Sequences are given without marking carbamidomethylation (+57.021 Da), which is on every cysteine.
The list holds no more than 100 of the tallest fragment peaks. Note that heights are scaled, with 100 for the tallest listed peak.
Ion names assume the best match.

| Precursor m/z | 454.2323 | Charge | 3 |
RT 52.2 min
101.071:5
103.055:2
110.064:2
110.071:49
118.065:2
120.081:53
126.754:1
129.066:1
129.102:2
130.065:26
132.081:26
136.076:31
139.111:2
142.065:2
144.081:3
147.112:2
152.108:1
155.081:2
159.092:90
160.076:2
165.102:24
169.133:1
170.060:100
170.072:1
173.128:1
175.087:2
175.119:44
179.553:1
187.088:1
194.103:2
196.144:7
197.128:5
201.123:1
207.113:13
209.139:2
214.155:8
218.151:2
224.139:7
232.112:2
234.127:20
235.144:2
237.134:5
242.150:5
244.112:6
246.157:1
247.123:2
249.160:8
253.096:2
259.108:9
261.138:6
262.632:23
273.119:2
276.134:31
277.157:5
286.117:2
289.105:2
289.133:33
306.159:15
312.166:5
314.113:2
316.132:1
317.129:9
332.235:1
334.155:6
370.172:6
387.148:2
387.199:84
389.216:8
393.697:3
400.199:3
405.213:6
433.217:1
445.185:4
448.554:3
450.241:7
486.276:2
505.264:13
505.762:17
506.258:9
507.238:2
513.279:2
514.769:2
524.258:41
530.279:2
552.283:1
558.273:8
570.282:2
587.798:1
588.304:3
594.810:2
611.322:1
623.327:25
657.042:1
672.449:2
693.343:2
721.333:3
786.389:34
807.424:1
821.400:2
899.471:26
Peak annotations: y(1) +R (175.12) | y(3) +PD (387.20) | y(3) 2+ (194.10) | y(4) +H (524.26) | y(4) 2+ (262.63) | y(5) +V (623.33) | y(5) 2+ (312.17) | y(6) +Y (786.39) | y(6) 2+ (393.70) | y(7) +L (899.47) | y(7) 2+ (450.24) | y(9) 2+ +FQ (587.80) | b(2) +WF (334.16) | y(2)-NH3 (273.12) | y(3)-NH3 (370.17) | y(8)-H2O 2+ (505.26) | b(3)-NH3 (445.19) | b(4)-NH3 (558.27) | b(5)-NH3 (721.33) | a(2) (306.16) | precursor-NH3 3+ (448.55) | int(VH-CO) (209.14) | int(QL-CO) (214.16) | int(VH) (237.13) | int(QL) (242.15) | int(LY-CO) (249.16) | int(FQ) (276.13) | int(LY) (277.16) | int(FQL) (389.22) | int(YVH) (400.20) | int(QLY) (405.21) | int(LYVH) (513.28) | int(FQLY) (552.28) | imm(Q) (101.07) | imm(H) (110.07) | imm(F) (120.08) | imm(Y) (136.08) | imm(W) (159.09)
Shortlist: {"WFQLYVHPDR": 0.99}
Mods: none; Molecular formula: C66H89N17O15; Calculated monoisotopic mass: 1359.6724 Da; Precursor mass error: +2.0 ppm; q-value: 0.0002; Protein: FMN hydroxy acid dehydrogenase domain-containing protein (HAO2, A0ABI8A0E3); Location: 126-135; Neutral mass: 1359.675 Da; Order not fixed by the main ion series: P8-D9

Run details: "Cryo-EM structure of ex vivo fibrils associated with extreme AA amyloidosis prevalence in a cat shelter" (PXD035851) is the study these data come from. Sampled organism(s): Felis catus. Kidney amyloid fibrils extracted by collagenase digestion, Tris-EDTA homogenisation and water extraction; urea/DTT solubilised, alkylated, trypsin digested, C18 cleanup; nanoLC C18 70 min gradient, Q Exactive positive mode, top-10 HCD DDA. The sample: strain: domestic short hair; material: kidney; health: AA amyloidosis with renal failure; setting: animal shelter. Digest: trypsin. The instrument in this experiment was Q Exactive; ions were fragmented by HCD.